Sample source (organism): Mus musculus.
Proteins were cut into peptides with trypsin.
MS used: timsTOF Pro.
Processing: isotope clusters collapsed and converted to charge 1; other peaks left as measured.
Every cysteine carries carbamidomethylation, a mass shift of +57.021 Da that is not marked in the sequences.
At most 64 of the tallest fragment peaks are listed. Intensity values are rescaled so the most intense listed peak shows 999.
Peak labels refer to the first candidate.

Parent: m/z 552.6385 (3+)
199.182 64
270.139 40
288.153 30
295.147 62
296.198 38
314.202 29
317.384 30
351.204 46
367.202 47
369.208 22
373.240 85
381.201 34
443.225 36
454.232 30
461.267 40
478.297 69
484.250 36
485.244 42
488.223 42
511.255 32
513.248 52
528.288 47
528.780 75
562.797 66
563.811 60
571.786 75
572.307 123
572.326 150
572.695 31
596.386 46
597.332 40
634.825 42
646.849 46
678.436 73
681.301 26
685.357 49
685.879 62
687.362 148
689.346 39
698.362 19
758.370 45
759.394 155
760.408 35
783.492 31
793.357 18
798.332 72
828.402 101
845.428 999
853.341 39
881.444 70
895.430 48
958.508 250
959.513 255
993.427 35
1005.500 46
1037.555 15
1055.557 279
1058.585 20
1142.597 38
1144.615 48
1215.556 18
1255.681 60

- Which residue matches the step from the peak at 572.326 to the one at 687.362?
  The step is 115.036; aspartate (D) has residue mass 115.027 and matches it.

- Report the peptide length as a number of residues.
  15 residues.

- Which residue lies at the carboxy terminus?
  Arginine, R.

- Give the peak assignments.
  845.428 is y7, 1055.557 is y9, 959.513 is y8+i, 958.508 is y8, 572.326 is y4, 687.362 is y5, 828.402 is y7-NH3, 562.797 is y10-H2O^2, 295.147 is y2-NH3, 1255.681 is y11, 513.248 is internal DLFH, 528.288 is y9^2, 1142.597 is y10, 288.153 is b3, 1037.555 is y9-H2O

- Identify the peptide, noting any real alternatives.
  1. SSLILSPLSADLFHR 0.99

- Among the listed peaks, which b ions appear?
  b3.

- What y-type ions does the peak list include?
  y4, y5, y7, y8, y9, y10 and y11.